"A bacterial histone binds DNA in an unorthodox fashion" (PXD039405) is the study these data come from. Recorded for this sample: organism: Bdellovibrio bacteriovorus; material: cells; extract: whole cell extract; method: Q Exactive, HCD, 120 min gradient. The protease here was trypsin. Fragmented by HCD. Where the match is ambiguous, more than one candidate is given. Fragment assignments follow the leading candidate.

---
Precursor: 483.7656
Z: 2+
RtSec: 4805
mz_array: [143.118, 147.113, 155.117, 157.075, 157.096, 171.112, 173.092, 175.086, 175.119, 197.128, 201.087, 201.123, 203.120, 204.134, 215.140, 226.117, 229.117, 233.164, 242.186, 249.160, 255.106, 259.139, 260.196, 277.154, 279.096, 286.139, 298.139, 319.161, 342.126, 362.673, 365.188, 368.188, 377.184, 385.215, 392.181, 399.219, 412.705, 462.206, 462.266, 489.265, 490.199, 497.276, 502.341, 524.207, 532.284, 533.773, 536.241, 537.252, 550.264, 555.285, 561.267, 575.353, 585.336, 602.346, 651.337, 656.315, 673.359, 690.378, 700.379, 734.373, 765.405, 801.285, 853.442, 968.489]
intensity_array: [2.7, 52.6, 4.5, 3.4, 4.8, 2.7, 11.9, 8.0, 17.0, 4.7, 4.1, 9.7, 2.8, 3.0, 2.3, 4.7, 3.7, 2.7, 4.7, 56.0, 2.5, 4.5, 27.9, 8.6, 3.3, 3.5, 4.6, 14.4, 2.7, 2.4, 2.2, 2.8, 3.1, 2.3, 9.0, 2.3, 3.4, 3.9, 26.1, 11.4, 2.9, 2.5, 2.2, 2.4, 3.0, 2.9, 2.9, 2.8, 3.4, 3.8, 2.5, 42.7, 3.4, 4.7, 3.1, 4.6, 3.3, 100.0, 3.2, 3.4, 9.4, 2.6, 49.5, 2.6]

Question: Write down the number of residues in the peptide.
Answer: Number of residues: 8.

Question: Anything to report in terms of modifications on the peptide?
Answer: No, none.

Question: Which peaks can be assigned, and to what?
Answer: y1+ = 175.119; int LS = 201.123; int DL = 229.117; a2+ = 249.160; b2-H2O+ = 259.139; b2+ = 277.154; int YD = 279.096; b3+ = 392.181; y4+ = 462.266; y5+ = 575.353; b6-H2O+ = 673.359; y6+ = 690.378; y7+ = 853.442

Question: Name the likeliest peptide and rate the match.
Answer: IYDLSVTR
Match confidence: confident, 99%

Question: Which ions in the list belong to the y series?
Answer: y1, y4, y5, y6 and y7.

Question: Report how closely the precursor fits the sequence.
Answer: Theoretical m/z 483.7664; mass error -1.6 ppm.

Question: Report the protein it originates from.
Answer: Uncharacterized protein (B9G79_17655, A0A1Z3NCV5, Bdellovibrio bacteriovorus), residues 196 to 203.

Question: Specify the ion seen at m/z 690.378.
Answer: Peak m/z 690.378 -> y6+: the last 6 residues (DLSVTR), charge 1+.